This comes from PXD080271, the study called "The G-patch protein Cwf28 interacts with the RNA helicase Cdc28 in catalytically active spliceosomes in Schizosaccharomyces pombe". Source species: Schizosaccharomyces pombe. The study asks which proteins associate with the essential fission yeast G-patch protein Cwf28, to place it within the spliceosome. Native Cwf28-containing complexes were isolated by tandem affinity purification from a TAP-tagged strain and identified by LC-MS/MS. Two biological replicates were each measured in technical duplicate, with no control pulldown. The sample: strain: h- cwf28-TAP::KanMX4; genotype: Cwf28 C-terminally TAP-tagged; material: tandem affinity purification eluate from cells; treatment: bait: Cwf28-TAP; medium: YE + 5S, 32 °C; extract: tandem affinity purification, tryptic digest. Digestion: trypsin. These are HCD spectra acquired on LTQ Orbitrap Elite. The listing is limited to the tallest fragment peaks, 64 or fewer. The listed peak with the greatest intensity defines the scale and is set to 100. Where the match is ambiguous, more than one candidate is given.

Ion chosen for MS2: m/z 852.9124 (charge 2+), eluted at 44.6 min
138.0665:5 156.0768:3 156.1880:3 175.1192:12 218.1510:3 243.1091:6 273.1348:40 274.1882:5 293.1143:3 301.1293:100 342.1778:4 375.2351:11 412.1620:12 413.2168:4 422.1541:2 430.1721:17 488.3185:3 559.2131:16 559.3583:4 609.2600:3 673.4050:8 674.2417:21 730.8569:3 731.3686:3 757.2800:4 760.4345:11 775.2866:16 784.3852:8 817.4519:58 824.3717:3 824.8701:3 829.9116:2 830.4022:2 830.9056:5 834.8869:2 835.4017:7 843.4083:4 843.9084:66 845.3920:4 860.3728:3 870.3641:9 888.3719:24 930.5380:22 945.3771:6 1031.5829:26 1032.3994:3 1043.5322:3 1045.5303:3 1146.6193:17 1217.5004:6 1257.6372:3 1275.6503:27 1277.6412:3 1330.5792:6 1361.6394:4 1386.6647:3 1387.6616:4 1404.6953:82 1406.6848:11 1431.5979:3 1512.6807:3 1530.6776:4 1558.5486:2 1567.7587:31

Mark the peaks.
175.1192 = y(1); 273.1348 = a(2); 274.1882 = y(2); 293.1143 = int YE; 301.1293 = b(2); 375.2351 = y(3); 412.1620 = b(3)-H2O; 422.1541 = int YEE; 430.1721 = b(3); 488.3185 = y(4); 559.2131 = b(4); 559.3583 = y(5); 609.2600 = b(11) 2+; 673.4050 = y(6); 674.2417 = b(5); 757.2800 = b(6)-H2O; 760.4345 = y(7); 775.2866 = b(6); 784.3852 = y(14) 2+; 817.4519 = y(8); 843.9084 = precursor-H2O 2+; 860.3728 = a(7); 870.3641 = b(7)-H2O; 888.3719 = b(7); 930.5380 = y(9); 1031.5829 = y(10); 1146.6193 = y(11); 1217.5004 = b(11); 1257.6372 = y(12)-H2O; 1275.6503 = y(12); 1330.5792 = b(12); 1387.6616 = y(13)-NH3; 1404.6953 = y(13); 1512.6807 = b(14)-H2O; 1567.7587 = y(14)

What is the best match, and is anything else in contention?
HYEEDTIGSNALTVR
Confidence: 99%
Competing matches: n/a

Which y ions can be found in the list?
y1, y2, y3, y4, y5, y6, y7, y8, y9, y10, y11, y12, y13 and y14.

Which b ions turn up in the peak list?
b2, b3, b4, b5, b6, b7, b11 and b12.